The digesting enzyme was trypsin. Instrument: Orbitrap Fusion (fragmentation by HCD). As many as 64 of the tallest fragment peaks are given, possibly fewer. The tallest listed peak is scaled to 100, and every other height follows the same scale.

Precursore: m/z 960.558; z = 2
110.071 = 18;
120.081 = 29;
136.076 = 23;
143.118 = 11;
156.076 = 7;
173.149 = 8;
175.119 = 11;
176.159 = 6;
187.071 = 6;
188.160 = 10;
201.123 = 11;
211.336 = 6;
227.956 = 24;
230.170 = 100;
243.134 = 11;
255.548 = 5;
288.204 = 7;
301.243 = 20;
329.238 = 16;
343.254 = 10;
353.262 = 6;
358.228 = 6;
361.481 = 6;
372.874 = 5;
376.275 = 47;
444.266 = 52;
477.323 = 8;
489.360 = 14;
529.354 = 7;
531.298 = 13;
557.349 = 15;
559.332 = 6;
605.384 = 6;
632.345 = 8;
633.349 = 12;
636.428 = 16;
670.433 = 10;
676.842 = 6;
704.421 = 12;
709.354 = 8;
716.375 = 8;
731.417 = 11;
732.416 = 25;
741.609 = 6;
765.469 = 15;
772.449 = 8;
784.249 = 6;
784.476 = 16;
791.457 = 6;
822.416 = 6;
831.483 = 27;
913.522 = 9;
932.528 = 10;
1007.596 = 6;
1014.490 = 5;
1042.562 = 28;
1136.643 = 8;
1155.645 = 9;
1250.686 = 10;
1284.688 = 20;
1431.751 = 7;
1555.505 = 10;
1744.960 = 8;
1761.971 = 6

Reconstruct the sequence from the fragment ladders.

The precursor ion (m/z 960.558, charge 2+) has a neutral mass of 1919.101 Da.

Take water plus a proton (19.018) as the start and read the y series from the C-terminus:
y1 376.275: +357.257 = K(+229.16)
y2 489.360: +113.085 = L/I
y3 636.428: +147.068 = F
y4 765.469: +129.041 = E
y6 1007.596: +242.127 = a gap that may be E + L/I (this step gives no order)
y7 1136.643: +129.047 = possibly E
y8 1250.686: +114.043 = N
From the final y ion to the whole peptide (MH+): 669.42 = a gap of unknown composition

b ions: N-terminus first, starting mass one proton (1.007):
b1 329.238: +328.231 = V with the terminal +229.16
b2 444.266: +115.028 = D
b3 557.349: +113.083 = L/I
b4 670.433: +113.084 = L/I
b5 784.476: +114.043 = N
b6 913.522: +129.046 = possibly E
b7 1042.562: +129.040 = E
b8 1155.645: +113.083 = L/I
b9 1284.688: +129.043 = E
b10 1431.751: +147.063 = F
Last b ion to whole peptide (MH+, less water): 470.35 = a gap that may be K(+229.16) + L/I (this step gives no order)

Result: (tmt)-VDLLN<gap 129.046>ELEFLK(tmt), incomplete where a mass is shown. L = Leu or Ile.

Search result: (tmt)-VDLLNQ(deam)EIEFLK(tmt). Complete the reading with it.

Gap 129.046 -> Q(deam) (129.043)
The peptide's calculated mass is 1919.102 Da.

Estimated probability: 99%
Peak identities:
120.081	imm F
230.170	whole tag
243.134	internal EI
301.243	a1+
329.238	b1+
376.275	y1+
444.266	b2+
489.360	y2+
529.354	a3+
557.349	b3+
636.428	y3+
670.433	b4+
765.469	y4+
784.476	b5+
913.522	b6+
1007.596	y6+
1042.562	b7+
1136.643	y7+
1155.645	b8+
1250.686	y8+
1284.688	b9+
1431.751	b10+